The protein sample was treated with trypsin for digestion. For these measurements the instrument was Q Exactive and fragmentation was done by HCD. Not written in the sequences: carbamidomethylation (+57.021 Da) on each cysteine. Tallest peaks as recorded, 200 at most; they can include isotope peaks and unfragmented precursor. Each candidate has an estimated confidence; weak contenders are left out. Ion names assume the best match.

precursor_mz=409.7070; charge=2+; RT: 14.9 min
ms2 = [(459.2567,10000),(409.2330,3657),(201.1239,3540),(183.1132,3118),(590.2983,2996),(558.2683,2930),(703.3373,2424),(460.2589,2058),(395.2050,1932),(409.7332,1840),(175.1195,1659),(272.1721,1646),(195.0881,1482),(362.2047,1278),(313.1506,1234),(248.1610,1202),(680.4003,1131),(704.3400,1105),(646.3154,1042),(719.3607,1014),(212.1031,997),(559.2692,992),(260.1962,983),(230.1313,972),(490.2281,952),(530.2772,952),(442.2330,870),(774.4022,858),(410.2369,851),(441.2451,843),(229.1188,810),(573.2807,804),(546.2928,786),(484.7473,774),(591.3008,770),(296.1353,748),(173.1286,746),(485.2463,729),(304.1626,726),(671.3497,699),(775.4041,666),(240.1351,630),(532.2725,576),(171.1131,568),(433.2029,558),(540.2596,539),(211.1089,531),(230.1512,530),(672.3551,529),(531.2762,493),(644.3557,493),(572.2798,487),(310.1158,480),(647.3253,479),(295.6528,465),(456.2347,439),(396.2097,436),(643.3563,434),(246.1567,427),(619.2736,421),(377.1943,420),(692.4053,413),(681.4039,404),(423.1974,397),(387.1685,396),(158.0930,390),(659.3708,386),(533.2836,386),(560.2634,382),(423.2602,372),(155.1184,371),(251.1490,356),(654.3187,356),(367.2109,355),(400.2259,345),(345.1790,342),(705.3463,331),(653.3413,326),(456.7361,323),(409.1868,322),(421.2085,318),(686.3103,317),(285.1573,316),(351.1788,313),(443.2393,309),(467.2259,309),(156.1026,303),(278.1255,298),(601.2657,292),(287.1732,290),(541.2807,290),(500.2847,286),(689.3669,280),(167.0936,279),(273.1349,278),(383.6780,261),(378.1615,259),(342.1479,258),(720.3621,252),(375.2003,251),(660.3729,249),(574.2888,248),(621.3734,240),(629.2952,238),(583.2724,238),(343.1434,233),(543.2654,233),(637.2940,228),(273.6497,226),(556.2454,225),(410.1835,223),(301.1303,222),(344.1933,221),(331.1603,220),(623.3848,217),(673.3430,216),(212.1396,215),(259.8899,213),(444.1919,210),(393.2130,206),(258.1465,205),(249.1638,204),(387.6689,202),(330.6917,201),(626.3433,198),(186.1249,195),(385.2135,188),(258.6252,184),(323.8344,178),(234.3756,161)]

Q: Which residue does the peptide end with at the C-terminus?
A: Lysine, i.e. K.

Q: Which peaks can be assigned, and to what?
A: 248.1610 y2, 362.2047 y3, 459.2567 y4, 230.1313 y4++, 590.2983 y5, 295.6528 y5++, 689.3669 y6, 229.1188 b2, 230.1512 y2-H2O, 344.1933 y3-H2O, 345.1790 y3-NH3, 441.2451 y4-H2O, 442.2330 y4-NH3, 671.3497 y6-H2O, 211.1089 b2-H2O, 342.1479 b3-H2O, 201.1239 a2, 313.1506 internal-PNT, 343.1434 internal-MPN, 444.1919 internal-MPNT, 249.1638 y2 13C, 443.2393 y4-NH3 13C, 460.2589 y4 13C, 591.3008 y5 13C, 672.3551 y6-H2O 13C

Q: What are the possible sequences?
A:
1. EVMPNTK (almost certain)
Likely interfering peptide: HGTVYLK [z=2] - 195.0881 b2, 260.1962 y2, 296.1353 b3, 395.2050 b4, 423.2602 y3, 558.2683 b5, 680.4003 y6